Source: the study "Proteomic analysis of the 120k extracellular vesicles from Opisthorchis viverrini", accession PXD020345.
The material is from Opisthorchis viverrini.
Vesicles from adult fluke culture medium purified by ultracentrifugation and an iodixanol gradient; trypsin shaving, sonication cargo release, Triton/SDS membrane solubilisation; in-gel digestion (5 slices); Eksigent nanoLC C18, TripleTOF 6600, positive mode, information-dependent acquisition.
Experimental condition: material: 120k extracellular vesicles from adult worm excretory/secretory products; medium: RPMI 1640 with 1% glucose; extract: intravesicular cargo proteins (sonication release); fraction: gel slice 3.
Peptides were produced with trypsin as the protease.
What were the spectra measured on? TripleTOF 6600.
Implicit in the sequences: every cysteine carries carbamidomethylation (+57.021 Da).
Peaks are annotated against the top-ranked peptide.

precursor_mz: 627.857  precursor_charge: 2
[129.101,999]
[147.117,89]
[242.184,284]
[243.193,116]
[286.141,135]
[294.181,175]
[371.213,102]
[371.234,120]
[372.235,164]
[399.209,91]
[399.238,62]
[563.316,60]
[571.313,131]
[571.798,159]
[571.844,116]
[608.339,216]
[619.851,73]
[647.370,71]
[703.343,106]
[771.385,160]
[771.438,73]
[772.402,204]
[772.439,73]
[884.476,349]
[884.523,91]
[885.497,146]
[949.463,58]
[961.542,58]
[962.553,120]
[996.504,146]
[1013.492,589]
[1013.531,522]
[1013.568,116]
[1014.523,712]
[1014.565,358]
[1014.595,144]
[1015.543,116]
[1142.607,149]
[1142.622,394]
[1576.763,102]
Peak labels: 147.117 -> y1 | 294.181 -> y2 | 608.339 -> y5 | 771.385 -> y6 | 884.476 -> y7 | 1013.531 -> y8 | 571.313 -> y9 2+ | 242.184 -> b2 | 371.234 -> b3 | 647.370 -> b5 | 961.542 -> b8 | 129.101 -> y1-H2O | 996.504 -> y8-NH3
Suggested sequence: IKEIYSNIFK
Confidence: firm, 99%
Could also be: n/a
Modified residues: none; Chemical formula: C60H95N13O16; Matched intensity: 42%; Backbone bonds with an ion: 7 of 9; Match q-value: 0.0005; Neutral mass: 1253.699 Da